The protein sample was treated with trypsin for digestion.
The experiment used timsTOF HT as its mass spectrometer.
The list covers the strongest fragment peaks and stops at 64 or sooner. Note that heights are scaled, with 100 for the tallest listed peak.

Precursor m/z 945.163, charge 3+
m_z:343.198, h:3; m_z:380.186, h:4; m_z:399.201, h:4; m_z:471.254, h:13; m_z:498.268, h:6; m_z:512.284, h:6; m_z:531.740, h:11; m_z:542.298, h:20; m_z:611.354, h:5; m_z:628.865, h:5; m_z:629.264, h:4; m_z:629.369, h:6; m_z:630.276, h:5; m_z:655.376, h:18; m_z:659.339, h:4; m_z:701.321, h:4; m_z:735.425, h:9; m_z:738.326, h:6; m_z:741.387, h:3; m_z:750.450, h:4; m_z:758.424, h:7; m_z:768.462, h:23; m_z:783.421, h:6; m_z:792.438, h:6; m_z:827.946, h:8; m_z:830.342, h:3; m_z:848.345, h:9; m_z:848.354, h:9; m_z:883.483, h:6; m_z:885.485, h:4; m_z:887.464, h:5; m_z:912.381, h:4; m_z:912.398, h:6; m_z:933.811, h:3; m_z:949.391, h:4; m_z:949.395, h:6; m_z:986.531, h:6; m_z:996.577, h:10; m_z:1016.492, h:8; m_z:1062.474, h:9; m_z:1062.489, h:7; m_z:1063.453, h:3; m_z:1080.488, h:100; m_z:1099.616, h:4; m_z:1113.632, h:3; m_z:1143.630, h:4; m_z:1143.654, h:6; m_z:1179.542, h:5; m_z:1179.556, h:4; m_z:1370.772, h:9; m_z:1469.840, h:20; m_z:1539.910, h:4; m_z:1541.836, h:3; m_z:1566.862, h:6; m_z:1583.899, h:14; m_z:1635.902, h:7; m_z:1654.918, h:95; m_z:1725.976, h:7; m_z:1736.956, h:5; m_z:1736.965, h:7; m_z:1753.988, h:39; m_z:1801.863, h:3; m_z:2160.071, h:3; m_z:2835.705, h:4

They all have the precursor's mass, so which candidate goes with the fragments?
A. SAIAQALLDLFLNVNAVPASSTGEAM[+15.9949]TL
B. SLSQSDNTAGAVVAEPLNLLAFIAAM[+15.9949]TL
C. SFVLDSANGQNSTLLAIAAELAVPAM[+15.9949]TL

Choose A, SAIAQALLDLFLNVNAVPASSTGEAM[+15.9949]TL. Matched b and y ions: 18 for A, 1 for B and 1 for C.

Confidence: 99%
Peak labels: 343.198 (b4) | 380.186 (y3) | 399.201 (internal-NVNA) | 471.254 (b5) | 542.298 (b6) | 655.376 (b7) | 738.326 (y7) | 750.450 (b8-H2O) | 768.462 (b8) | 883.483 (b9) | 912.398 (y9) | 996.577 (b10) | 1016.492 (y11-CH4SO) | 1062.474 (y11-H2O) | 1080.488 (y11) | 1143.630 (b11) | 1179.556 (y12) | 1370.772 (b13) | 1469.840 (b14) | 1566.862 (b15-NH3) | 1583.899 (b15) | 1654.918 (b16) | 1736.956 (b17-NH3) | 1753.988 (b17)